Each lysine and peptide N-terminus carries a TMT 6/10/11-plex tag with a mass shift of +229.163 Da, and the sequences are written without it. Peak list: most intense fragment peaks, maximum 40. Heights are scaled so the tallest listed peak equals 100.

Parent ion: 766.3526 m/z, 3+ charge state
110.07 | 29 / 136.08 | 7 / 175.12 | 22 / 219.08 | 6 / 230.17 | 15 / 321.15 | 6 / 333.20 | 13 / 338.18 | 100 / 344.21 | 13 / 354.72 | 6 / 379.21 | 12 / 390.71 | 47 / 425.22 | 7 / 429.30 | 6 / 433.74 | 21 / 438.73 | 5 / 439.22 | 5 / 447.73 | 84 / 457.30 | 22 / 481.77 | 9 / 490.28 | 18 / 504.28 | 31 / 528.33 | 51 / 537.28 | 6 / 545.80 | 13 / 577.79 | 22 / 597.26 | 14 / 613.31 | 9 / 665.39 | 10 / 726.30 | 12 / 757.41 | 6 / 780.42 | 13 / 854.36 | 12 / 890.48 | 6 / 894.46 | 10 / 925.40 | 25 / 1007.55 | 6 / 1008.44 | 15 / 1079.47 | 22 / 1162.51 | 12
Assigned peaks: immonium H at 110.07; immonium Y at 136.08; y1 at 175.12; internal M[Oxidation]A at 219.08; intact tag at 230.17; y2-NH3 at 321.15; b4++ at 333.20; y2 at 338.18; b1 at 344.21; b5++ at 390.71; a2 at 429.30; b6-H2O++ at 438.73; b6-NH3++ at 439.22; b6++ at 447.73; b2 at 457.30; b7++ at 504.28; b3 at 528.33; b8++ at 577.79; y5 at 597.26; b9++ at 613.31; b4 at 665.39; y6 at 726.30; b5 at 780.42; y7 at 854.36; b6 at 894.46; y8 at 925.40; b7 at 1007.55; y9-CH4SO at 1008.44; y10-CH4SO at 1079.47
Rank 1: NIAHDNLM[Oxidation]AM[Oxidation]AQESGDYR [0.99]
Modifications: oxidation on M8 and oxidation on M10 | Formula: C91[13C]4H150N27[15N]O34S2 | Calculated mass: 2296.0415 Da | Mass error: -2.4 ppm | Matched intensity: 85% | Backbone bonds with an ion: 15 of 17 | Protein: C4a anaphylatoxin (LOC100059239, A0A9L0R7H5) | Species: Equus caballus | Precursor neutral mass: 2296.036 Da | Residues the ladder does not order: S14-D16

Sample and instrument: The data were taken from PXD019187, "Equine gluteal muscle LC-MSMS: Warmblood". Sample species: Equus caballus. The protein sample was treated with trypsin for digestion. The experiment used Q Exactive HF as its mass spectrometer.